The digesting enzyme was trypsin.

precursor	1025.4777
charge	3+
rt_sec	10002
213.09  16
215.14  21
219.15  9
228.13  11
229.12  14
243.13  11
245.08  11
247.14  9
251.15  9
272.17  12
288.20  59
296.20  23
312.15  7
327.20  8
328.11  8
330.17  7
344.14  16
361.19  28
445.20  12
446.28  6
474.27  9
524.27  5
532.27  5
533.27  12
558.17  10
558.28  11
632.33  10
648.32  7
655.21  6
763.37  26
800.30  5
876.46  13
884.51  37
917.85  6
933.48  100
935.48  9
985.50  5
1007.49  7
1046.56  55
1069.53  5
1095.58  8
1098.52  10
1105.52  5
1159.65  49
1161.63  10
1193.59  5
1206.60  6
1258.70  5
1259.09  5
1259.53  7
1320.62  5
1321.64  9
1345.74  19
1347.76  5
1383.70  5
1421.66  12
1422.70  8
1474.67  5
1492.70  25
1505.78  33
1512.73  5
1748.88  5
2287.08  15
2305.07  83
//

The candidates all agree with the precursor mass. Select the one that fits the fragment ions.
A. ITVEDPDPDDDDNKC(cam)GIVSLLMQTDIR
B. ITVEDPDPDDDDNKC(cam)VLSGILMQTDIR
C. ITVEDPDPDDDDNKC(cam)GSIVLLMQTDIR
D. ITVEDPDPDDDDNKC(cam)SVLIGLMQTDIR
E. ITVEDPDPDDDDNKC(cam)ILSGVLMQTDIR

Which one? D, ITVEDPDPDDDDNKC(cam)SVLIGLMQTDIR.

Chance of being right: 0.99
Fragment assignments: y8 933.48 | y20 2305.07 | y2 288.20 | y9 1046.56 | y10 1159.65 | y13 1505.78 | y6 763.37 | b3-18 296.20 | b2 215.14 | y12 1345.74 | int DP 213.09 | int VED 344.14 | y20-18 2287.08 | int VE 229.12 | y7 876.46 | y25-18^2 1421.66 | b5 558.28 | int ED 245.08 | int PDDDD 558.17 | y5 632.33 | int DPD 328.11 | int TVE 330.17 | int TVE-18 312.15 | y22^2 1259.09 | y11 1258.70